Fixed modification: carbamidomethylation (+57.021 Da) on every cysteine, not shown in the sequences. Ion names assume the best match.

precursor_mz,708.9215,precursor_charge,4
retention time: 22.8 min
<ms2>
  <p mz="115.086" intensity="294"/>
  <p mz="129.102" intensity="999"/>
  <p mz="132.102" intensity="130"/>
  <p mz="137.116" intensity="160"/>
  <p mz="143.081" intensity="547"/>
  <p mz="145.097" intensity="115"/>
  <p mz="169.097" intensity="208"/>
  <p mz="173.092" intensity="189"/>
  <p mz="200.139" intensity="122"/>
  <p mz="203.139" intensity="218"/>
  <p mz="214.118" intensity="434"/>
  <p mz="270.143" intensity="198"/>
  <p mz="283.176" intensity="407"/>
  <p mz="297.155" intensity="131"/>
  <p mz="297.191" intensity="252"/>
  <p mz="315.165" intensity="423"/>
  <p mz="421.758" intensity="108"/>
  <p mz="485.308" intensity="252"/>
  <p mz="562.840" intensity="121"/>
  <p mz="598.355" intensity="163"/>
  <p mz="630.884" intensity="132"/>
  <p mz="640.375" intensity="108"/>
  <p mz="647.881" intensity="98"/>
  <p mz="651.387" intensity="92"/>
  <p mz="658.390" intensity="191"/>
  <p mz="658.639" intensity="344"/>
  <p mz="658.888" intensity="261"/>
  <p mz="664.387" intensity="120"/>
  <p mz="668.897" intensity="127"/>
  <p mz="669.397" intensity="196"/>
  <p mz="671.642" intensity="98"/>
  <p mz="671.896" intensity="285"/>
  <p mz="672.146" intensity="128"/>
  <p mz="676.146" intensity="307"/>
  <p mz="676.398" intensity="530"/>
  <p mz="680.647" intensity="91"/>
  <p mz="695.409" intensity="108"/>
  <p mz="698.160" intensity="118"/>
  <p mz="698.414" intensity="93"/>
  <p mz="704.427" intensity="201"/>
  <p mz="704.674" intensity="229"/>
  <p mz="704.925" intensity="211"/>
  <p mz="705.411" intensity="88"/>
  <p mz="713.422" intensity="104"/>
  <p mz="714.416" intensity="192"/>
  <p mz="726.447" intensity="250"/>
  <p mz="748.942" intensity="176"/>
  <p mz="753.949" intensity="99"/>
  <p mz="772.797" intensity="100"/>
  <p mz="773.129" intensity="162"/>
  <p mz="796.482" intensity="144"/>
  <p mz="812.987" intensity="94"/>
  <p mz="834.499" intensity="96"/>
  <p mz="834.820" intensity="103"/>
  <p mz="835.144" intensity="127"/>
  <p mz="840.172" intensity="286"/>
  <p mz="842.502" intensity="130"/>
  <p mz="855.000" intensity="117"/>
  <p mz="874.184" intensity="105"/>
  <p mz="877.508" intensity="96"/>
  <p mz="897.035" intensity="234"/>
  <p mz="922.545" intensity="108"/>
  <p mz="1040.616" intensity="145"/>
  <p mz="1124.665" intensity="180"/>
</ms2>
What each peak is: 132.102 [y1], 203.139 [y2], 485.308 [y5], 714.416 [y8], 842.502 [y9], 421.758 [y9++], 1124.665 [y12], 562.840 [y12++], 713.422 [y15++], 748.942 [y16++], 812.987 [y17++], 897.035 [y19++], 598.355 [y19+++], 840.172 [y26+++], 143.081 [b2], 214.118 [b3], 315.165 [b4], 1040.616 [b11], 668.897 [b14++], 704.427 [b15++], 753.949 [b16++], 855.000 [b18++], 664.387 [b21+++], 834.820 [b27+++], 877.508 [b28+++], 297.155 [b4-H2O], 922.545 [b10-NH3], 695.409 [b15-H2O++], 115.086 [a2], 704.674 [prec-NH3++++], 145.097 [int. AT-CO], 169.097 [int. PA], 173.092 [int. AT], 200.139 [int. AK], 270.143 [int. ATP], 283.176 [int. PGK], 297.191 [int. PAK], 669.397 [b14++ isotope], 704.925 [prec-NH3++++ isotope]
Candidates, best first:
* AAATPAKKTVTPAKAVTTPGKKGATPGKAL (0.99)
Monoisotopic mass: 2831.6597 Da | Precursor error: -1.0 ppm | Share of listed intensity explained: 60% | Source protein: Nucleolin (NCL, P19338) | Precursor neutral mass: 2831.657 Da

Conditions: organism=Homo sapiens. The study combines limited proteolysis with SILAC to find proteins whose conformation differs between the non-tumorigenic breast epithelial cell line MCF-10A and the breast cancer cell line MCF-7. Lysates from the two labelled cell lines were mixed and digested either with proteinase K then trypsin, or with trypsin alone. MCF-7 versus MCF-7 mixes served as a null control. Sample conditions: material: cell lysate; method: SILAC, Q Exactive; silac pair: MCF-10A vs MCF-7. Ions fragmented via HCD.